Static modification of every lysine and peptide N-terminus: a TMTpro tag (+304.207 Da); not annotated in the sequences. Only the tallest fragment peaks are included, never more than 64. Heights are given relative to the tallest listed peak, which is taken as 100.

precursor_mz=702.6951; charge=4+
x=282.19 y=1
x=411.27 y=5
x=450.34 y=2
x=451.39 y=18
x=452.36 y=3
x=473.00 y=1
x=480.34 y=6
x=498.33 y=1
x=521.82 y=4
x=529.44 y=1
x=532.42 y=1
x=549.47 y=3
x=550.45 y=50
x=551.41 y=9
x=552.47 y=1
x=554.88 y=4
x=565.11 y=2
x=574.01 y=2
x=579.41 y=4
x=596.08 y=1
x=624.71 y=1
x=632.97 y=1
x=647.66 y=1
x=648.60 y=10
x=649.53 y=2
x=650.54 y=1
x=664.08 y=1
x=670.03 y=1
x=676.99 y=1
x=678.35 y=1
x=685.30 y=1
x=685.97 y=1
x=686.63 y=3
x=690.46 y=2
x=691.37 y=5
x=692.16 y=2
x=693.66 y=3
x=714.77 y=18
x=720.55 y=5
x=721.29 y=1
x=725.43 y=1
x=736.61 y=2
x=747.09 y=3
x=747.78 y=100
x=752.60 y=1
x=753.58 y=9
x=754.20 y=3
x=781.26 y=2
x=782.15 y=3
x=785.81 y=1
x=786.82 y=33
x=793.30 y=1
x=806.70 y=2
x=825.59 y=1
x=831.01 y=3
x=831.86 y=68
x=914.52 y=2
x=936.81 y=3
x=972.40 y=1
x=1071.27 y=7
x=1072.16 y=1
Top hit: KPFGAILNLVPLAESVVK
Assignment confidence: confident
Modifications: only the fixed ones; Theoretical neutral mass: 2806.7506 Da; Precursor mass error: +0.2 ppm; Bonds covered: 4 of 17; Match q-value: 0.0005; Protein match: Thymidine kinase, cytosolic (TK1, P04183); Protein's organism: Homo sapiens; Order taken from the database: K1-L9, P11-V16
Matched peaks: 451.39 y1 | 550.45 y2 | 574.01 y8++ | 782.15 b9++ | 831.86 b10++ | 1071.27 b15-H2O++ | 806.70 a2 | 452.36 y1 isotope | 551.41 y2 isotope

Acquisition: This sample is of Homo sapiens origin. Recorded for this sample: strain: HEK293T; material: cultured cells; extract: AHA-labelled newly synthesized proteins, streptavidin enrichment. The protease here was trypsin. Acquired on Orbitrap Fusion Lumos with CID. Fragment tolerance: 0.5 m/z.